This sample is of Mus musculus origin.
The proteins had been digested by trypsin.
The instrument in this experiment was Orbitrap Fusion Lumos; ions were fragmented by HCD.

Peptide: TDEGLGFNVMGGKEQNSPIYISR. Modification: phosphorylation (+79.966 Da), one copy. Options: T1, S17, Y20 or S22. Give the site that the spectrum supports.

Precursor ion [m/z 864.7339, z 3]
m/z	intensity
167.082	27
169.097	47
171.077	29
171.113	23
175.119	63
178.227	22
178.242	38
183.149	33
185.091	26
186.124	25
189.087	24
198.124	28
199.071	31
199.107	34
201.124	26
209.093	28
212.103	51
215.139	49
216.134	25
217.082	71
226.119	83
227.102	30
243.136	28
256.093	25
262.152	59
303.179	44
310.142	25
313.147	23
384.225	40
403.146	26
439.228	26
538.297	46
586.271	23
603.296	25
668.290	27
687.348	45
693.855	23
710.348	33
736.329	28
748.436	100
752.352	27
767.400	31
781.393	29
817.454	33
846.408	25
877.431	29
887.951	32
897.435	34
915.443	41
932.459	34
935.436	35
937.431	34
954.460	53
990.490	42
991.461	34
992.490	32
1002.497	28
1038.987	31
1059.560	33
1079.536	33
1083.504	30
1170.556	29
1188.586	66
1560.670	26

The modification is placed on S17, which gives TDEGLGFNVMGGKEQNS(ph)PIYISR. Localization to S17 is in line with y4 at 538.297 and y6 at 748.436; localization to Y20 is not. ion(s): y2 at 262.152, y4 at 538.297 and y6 at 748.436 | fits: S17 | does not fit: S22. The evidence from b2 at 217.082, y7 at 915.443 and y18++ at 1038.987 fits S17 and not T1.

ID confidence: 99%
Fragment annotation: y1 = 175.119 | a2 = 189.087 | b2-H2O = 199.071 | b2 = 217.082 | y2 = 262.152 | b4 = 403.146 | y4 = 538.297 | y6 = 748.436 | y14-H3PO4++ = 781.393 | y7-H3PO4 = 817.454 | y16-H3PO4++ = 887.951 | y7-H2O = 897.435 | y7 = 915.443 | y18++ = 1038.987 | y9-H3PO4 = 1059.560 | y10-H3PO4 = 1188.586